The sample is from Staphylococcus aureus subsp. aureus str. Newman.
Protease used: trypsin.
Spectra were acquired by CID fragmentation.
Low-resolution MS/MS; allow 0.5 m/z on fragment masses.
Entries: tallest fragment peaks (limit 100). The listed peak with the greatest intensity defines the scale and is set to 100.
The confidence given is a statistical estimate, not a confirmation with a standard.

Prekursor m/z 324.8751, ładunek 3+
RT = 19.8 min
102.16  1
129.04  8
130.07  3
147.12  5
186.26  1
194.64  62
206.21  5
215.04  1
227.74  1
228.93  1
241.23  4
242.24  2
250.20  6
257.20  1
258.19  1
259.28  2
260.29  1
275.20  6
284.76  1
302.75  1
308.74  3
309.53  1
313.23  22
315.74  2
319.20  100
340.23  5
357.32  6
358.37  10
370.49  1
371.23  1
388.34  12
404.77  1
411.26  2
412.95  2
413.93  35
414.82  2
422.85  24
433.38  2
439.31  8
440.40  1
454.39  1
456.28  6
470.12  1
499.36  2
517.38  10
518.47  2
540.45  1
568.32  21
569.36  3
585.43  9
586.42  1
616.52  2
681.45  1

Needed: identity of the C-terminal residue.
Residue: lysine (K).

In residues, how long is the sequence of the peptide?
Its length is 8 residues.

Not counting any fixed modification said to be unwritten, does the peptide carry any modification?
No modifications to list.

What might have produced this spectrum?
1. KEVVELKK, confident, 99%

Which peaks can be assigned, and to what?
147.12	y1
194.64	y3++
241.23	b2-NH3
250.20	y4-H2O++
259.28	y4++
275.20	y2
308.74	y5++
319.20	precursor-H2O+++
340.23	b3-NH3
357.32	b3
358.37	y6++
388.34	y3
413.93	b7++
422.85	y7++
439.31	b4-NH3
440.40	b4-NH3 iso1
456.28	b4
499.36	y4-H2O
517.38	y4
518.47	y4 iso1
568.32	b5-NH3
569.36	b5-NH3 iso1
585.43	b5
586.42	b5 iso1
616.52	y5

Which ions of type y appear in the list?
y1, y2, y3, y4, y5, y6 and y7.